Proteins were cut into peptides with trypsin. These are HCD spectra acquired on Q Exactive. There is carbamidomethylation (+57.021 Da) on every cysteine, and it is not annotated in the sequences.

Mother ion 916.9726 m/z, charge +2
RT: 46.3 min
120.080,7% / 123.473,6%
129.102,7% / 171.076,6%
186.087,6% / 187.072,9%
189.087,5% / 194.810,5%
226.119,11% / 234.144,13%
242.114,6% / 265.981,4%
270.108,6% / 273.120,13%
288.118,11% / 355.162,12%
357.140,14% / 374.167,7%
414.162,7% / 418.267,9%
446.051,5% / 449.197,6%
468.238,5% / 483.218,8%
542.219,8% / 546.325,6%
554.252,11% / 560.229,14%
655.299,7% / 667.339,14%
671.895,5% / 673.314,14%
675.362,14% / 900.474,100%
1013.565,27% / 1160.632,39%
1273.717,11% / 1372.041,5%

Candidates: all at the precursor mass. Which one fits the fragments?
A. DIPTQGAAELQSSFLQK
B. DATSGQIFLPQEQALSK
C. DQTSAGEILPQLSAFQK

(B)

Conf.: confident, 99%
Labelled peaks: 234.144 is y2, 418.267 is y4, 546.325 is y5, 675.362 is y6, 900.474 is y8, 1013.565 is y9, 1160.632 is y10, 1273.717 is y11, 187.072 is b2, 288.118 is b3, 560.229 is b6, 673.314 is b7, 129.102 is y1-H2O, 270.108 is b3-H2O, 357.140 is b4-H2O, 414.162 is b5-H2O, 542.219 is b6-H2O, 655.299 is b7-H2O, 171.076 is internal-TS-H2O, 186.087 is internal-GQ, 189.087 is internal-TS, 226.119 is internal-PQ, 273.120 is internal-SGQ, 355.162 is internal-PQE, 374.167 is internal-TSGQ, 483.218 is internal-PQEQ, 667.339 is internal-PQEQAL, 120.080 is F immonium